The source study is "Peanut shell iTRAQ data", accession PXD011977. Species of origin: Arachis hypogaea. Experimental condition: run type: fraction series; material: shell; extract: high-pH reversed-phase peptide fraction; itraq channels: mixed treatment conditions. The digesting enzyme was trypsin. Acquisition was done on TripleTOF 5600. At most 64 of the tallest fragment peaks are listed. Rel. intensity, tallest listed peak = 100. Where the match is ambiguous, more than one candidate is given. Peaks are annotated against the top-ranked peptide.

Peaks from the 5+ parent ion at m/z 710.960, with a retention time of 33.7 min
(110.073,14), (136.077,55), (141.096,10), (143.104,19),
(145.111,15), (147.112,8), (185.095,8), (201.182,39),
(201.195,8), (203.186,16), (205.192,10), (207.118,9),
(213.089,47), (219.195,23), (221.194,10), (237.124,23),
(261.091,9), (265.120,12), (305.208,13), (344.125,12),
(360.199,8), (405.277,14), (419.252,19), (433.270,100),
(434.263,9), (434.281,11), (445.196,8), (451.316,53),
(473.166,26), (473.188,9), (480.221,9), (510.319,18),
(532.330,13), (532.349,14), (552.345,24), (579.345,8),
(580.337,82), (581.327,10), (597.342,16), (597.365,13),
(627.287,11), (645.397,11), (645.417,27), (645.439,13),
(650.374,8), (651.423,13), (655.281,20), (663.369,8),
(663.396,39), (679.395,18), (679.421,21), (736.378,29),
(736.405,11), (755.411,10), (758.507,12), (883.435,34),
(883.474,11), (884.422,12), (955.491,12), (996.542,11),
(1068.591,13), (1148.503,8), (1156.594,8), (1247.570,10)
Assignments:
- 110.073: imm. H
- 136.077: imm. Y
- 344.125: int PDM
- 405.277: a1
- 433.270: b1
- 451.316: y1
- 473.166: int PDME
- 552.345: a2
- 580.337: b2
- 655.281: int PEGSHF
- 663.396: y3
- 955.491: y14++
Proposed sequence: [+304.2054]-QFVPDMEITYIPEGSHFVHEQVPDK[+304.2054]
Chance of being right: 90%
Modifications: an iTRAQ 8-plex tag on the N-terminus and an iTRAQ 8-plex tag on K25
Chemical formula: C148[13C]14H244N38[15N]2O47S
Backbone bonds with an ion: 5 of 24
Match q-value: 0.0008
Precursor neutral mass: 3549.764 Da
Order not fixed by the main ion series: V3-I11, P12-V22, P23-D24